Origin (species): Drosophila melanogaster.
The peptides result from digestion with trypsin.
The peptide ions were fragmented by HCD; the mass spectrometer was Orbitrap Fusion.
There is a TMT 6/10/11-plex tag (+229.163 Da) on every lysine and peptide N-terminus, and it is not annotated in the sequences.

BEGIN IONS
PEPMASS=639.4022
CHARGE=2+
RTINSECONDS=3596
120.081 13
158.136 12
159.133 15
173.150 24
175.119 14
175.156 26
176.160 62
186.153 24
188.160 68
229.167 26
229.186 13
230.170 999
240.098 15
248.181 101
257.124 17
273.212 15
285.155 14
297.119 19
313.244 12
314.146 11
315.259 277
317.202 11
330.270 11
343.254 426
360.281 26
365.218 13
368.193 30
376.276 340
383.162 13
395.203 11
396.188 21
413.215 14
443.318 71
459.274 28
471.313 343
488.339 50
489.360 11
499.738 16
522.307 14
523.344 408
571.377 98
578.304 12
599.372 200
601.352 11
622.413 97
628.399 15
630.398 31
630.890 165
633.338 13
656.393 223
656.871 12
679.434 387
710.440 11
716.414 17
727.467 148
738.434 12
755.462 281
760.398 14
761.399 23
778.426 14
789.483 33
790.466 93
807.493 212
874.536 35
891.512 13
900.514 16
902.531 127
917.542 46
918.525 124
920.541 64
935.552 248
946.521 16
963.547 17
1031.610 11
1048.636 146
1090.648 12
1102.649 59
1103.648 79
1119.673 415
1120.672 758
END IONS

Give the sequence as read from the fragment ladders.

With a charge of 2+, the precursor at m/z 639.4022 amounts to 1276.790 Da as a neutral molecule.

y ladder, read from the C-terminal end, beginning with water plus a proton (19.018):
y1 376.276: +357.258 = K(+229.16)
y2 523.344: +147.068 = F
y3 622.413: +99.069 = V
y4 679.434: +57.021 = G
y5 807.493: +128.059 = Q
y6 935.552: +128.059 = Q
End of the y ladder to MH+: 342.25 = L/I with the terminal +229.16

We read the b series from the N-terminus, starting from a proton (1.007):
b1 343.254: +342.247 = L/I with the terminal +229.16
b2 471.313: +128.059 = Q
b3 599.372: +128.059 = Q
b4 656.393: +57.021 = G
b5 755.462: +99.069 = V
b6 902.531: +147.069 = F
From the last b ion up to MH+ less water: 357.26 = K(+229.16)

This spectrum was matched to LQQGVFK, which has a computed mass of 1276.791 Da. The masses do not tell L from I, so that choice is not read from the ladders.

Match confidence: secure
Ion assignments: 120.08 -> immonium F | 230.17 -> cleaved tag | 257.12 -> int. QQ | 285.16 -> int. QGV | 314.15 -> int. QQG | 315.26 -> a1 | 343.25 -> b1 | 376.28 -> y1 | 413.22 -> int. QQGV | 443.32 -> a2 | 471.31 -> b2 | 523.34 -> y2 | 571.38 -> a3 | 599.37 -> b3 | 622.41 -> y3 | 628.40 -> a4 | 630.40 -> precursor-H2O 2+ | 630.89 -> precursor-NH3 2+ | 656.39 -> b4 | 679.43 -> y4 | 727.47 -> a5 | 738.43 -> b5-NH3 | 755.46 -> b5 | 790.47 -> y5-NH3 | 807.49 -> y5 | 874.54 -> a6 | 902.53 -> b6 | 918.53 -> y6-NH3 | 935.55 -> y6